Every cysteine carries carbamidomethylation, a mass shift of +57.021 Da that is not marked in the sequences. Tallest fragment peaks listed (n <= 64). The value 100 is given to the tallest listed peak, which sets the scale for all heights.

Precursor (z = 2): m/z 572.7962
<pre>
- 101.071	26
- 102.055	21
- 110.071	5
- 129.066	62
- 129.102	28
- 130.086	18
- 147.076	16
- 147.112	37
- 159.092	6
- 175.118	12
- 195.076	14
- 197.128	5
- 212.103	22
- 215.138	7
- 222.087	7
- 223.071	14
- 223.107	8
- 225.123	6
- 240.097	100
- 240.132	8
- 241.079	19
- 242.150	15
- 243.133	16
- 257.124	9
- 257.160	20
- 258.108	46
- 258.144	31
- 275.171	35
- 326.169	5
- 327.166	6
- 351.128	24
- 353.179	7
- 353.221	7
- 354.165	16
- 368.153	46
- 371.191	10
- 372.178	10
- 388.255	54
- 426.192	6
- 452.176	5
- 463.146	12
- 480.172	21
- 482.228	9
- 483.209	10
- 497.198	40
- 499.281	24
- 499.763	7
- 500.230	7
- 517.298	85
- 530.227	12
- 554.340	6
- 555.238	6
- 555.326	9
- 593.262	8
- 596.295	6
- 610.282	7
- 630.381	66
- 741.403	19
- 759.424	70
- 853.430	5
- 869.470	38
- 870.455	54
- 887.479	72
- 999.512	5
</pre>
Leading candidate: EQQEIELQK
How sure: firm
Modified residues: none
Calculated mass: 1143.5772 Da
Precursor error: +0.6 ppm
Residues the ladder does not order: E1-Q2
Fragment ions:
- 101.07: imm(Q)
- 102.06: a1
- 129.10: y1-H2O
- 130.09: y1-NH3
- 147.11: y1
- 215.14: internal EI-CO
- 225.12: internal EI-H2O
- 240.10: b2-H2O
- 241.08: b2-NH3
- 242.15: internal LQ
- 243.13: internal EI
- 257.12: internal QQ
- 257.16: y2-H2O
- 258.11: b2
- 258.14: y2-NH3
- 275.17: y2
- 353.18: internal QEI-H2O
- 354.17: internal EIE-H2O
- 368.15: b3-H2O
- 371.19: internal QEI
- 372.18: internal EIE
- 388.26: y3
- 497.20: b4-H2O
- 499.28: y4-H2O
- 499.76: y8-NH3²⁺
- 500.23: internal QEIE
- 517.30: y4
- 610.28: b5-H2O
- 630.38: y5
- 759.42: y6
- 869.47: y7-H2O
- 870.46: y7-NH3
- 887.48: y7

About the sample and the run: The protein sample was treated with trypsin for digestion. The instrument used was Orbitrap Fusion Lumos.